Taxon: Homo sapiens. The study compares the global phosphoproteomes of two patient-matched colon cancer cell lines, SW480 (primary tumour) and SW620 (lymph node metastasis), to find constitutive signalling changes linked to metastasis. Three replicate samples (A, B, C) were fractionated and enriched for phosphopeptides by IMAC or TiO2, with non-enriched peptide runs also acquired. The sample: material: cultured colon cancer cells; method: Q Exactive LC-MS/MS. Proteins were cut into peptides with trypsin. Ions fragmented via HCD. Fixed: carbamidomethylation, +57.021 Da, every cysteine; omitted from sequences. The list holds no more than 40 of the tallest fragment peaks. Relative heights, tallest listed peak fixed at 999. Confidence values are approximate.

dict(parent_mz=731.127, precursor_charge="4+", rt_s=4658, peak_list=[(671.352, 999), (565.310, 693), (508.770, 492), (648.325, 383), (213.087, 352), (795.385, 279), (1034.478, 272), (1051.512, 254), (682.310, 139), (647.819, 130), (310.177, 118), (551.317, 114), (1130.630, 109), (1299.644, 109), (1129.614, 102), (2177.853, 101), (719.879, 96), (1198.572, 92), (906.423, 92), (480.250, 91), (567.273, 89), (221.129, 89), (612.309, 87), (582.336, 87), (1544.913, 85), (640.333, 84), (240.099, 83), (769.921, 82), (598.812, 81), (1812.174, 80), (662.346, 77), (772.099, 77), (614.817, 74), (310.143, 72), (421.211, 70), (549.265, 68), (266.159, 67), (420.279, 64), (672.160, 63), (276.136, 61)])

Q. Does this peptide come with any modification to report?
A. The answer is no.

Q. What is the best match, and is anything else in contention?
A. HKIHVQGTDLPDPIATFQQLDQEYK
Certainty: 99%

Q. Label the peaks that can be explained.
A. 310.177 = y2 +YK; 567.273 = y4 +QE; 682.310 = y5 +D; 795.385 = y6 +L; 1051.512 = y8 +QQ; 1198.572 = y9 +F; 1299.644 = y10 +T; 266.159 = b2 +HK; 508.770 = b9(2+); 1129.614 = b10 +L; 565.310 = b10(2+); 671.352 = b12(2+) +PD; 719.879 = b13(2+) +P; 480.250 = b13(3+); 421.211 = y3-H2O; 549.265 = y4-H2O; 906.423 = y7-NH3; 1034.478 = y8-NH3; 662.346 = b12-H2O(2+); 213.087 = internal PD; 276.136 = internal FQ; 310.143 = internal PDP

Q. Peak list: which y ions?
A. y2, y4, y5, y6, y8, y9 and y10.

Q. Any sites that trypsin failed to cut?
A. 1, located after K2.